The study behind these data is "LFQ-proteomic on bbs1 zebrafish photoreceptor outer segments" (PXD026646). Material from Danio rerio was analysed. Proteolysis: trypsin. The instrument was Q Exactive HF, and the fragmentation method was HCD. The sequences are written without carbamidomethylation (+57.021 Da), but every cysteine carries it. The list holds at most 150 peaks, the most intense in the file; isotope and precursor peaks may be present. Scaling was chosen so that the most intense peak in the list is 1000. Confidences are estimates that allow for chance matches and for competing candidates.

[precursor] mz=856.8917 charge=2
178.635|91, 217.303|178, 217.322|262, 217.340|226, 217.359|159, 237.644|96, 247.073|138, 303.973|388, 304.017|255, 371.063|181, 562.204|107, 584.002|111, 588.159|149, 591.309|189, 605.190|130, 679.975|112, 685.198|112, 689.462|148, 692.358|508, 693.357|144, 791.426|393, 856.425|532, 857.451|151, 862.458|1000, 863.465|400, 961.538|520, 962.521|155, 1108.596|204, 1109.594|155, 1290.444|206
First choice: MDENDFVAVTSTNAAK - 90%
Chemical formula: C71H113N19O28S
Matched intensity: 53%
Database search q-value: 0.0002
Protein match: Dihydropyrimidinase-related protein 4 isoform X1 (dpysl4, A0A8M9Q8F2)
Residues: 476-491
Organism: Danio rerio
Neutral mass: 1711.769 Da
Peaks accounted for: b2 = 247.073; b5-NH3 = 588.159; y6 = 591.309; b5 = 605.190; y7 = 692.358; y7 13C = 693.357; y8 = 791.426; y9 = 862.458; y9 13C = 863.465; y10 = 961.538; y11 = 1108.596; y11 13C = 1109.594